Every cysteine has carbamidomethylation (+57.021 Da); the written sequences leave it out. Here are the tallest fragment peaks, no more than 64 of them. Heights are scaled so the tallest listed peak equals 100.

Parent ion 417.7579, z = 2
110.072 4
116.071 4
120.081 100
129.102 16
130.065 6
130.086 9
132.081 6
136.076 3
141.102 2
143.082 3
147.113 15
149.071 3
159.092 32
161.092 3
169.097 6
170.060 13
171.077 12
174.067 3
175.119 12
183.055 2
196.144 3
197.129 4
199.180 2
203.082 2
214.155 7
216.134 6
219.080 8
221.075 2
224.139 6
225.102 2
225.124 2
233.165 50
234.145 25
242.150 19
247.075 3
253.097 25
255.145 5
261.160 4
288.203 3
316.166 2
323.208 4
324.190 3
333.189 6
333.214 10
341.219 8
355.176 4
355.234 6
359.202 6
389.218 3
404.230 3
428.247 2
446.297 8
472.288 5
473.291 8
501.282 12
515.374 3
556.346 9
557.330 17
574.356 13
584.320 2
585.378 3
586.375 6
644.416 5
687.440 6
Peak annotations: y1 147.113; y2 234.145; y3 333.214; y4 446.297; y5 574.356; y6 687.440; b2 261.160; b3 389.218; y1-H2O 129.102; y1-NH3 130.086; y2-H2O 216.134; y5-H2O 556.346; y5-NH3 557.330; a2 233.165; int IQ-CO 214.155; int IQ 242.150; int QLV 341.219; int IQL 355.234; int QLVS 428.247; imm(F) 120.081
Call: FIQLVSK, probability 99%
PTMs: none
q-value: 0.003
From protein: mRNA-capping enzyme (LOC118281851, A0A2H1VYM1)
Organism: Spodoptera frugiperda
Termini: one end was not made by the enzyme
Stretches of unproven order: none

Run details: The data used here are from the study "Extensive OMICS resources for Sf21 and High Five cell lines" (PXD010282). The study covers Spodoptera frugiperda and Trichoplusia ni. Enzyme used for proteolysis: trypsin. These are deconvoluted peaks, so an ion of higher charge, the precursor included, can appear at its 1+ m/z.